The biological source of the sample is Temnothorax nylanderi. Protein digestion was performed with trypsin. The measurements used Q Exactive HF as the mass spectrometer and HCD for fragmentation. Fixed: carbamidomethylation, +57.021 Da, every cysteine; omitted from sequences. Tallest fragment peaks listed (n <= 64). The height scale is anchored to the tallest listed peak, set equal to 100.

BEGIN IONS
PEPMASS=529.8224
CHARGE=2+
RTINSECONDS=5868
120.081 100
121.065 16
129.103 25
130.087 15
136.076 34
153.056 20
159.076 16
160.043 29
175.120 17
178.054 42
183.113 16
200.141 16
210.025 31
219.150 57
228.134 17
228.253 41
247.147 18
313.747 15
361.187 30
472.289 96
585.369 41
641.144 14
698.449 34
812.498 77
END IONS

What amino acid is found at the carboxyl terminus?
R, arginine.

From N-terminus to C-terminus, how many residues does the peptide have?
9 amino acid residues.

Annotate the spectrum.
120.081 -> F immonium, 175.120 -> y(1), 219.150 -> a(2), 228.134 -> y(4)-17^2, 247.147 -> b(2), 361.187 -> b(3), 472.289 -> y(4), 585.369 -> y(5), 698.449 -> y(6), 812.498 -> y(7)

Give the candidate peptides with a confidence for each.
VFNLIPSLR
How sure: 0.99
Other possibilities: n/a